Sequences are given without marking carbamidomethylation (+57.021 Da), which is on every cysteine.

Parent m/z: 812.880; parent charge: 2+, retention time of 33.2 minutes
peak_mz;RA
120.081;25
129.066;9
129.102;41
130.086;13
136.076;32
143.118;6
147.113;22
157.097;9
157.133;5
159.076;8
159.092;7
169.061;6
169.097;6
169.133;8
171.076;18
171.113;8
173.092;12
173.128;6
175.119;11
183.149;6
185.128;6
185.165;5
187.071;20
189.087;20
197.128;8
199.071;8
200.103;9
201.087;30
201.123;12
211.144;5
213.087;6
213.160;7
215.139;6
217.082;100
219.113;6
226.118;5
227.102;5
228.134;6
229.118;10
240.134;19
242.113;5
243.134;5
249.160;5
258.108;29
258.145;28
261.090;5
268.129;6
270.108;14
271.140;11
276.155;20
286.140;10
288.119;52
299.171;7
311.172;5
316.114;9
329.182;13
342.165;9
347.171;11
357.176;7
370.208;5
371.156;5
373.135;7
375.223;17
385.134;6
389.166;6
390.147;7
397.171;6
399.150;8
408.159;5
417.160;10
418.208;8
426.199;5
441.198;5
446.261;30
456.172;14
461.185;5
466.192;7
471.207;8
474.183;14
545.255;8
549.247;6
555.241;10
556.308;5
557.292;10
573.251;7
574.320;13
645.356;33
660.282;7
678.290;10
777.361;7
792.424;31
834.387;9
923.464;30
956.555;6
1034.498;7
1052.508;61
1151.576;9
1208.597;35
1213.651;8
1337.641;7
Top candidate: TDAEGVEMFAQAVEK [99%]
Formula: C69H109N17O26S
Theoretical neutral mass: 1623.7450 Da
Neutral mass: 1623.745 Da
Ions assigned: 217.08 = b2 | 1052.51 = y9 | 288.12 = b3 | 129.10 = y1-H2O | 1208.60 = y11 | 645.36 = y6 | 792.42 = y7 | 446.26 = y4 | 201.09 = internal-AE | 923.46 = y8 | 258.11 = internal-AEG | 258.15 = y2-H2O | 120.08 = immonium F | 147.11 = y1 | 276.16 = y2 | 189.09 = a2 | 187.07 = internal-DA | 375.22 = y3 | 456.17 = b5-H2O | 270.11 = b3-H2O | 474.18 = b5 | 574.32 = y5 | 130.09 = y1-NH3 | 173.09 = internal-AE-CO | 201.12 = internal-VE-CO | 271.14 = internal-AQA | 347.17 = internal-FAQ | 286.14 = internal-EGV | 555.24 = b6-H2O | 557.29 = y5-NH3 | 417.16 = b4 | 229.12 = internal-VE | 316.11 = internal-DAE | 200.10 = internal-AQ | 1151.58 = y10 | 157.10 = internal-GV | 171.11 = internal-AV | 399.15 = b4-H2O | 199.07 = b2-H2O | 159.08 = internal-DA-CO | 545.26 = a6 | 418.21 = internal-FAQA | 573.25 = b6 | 299.17 = internal-QAV | 357.18 = internal-AEGV | 1337.64 = y12 | 373.14 = internal-DAEG | 390.15 = internal-EMF-H2O | 1034.50 = y9-H2O | 389.17 = a4 | 219.11 = internal-FA | 143.12 = internal-AV-CO | 268.13 = internal-EGV-H2O | 261.09 = internal-EM | 370.21 = internal-AQAV | 408.16 = internal-EMF | 556.31 = y5-H2O

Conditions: Proteolysis was carried out with trypsin. Run on Q Exactive, fragmented with HCD.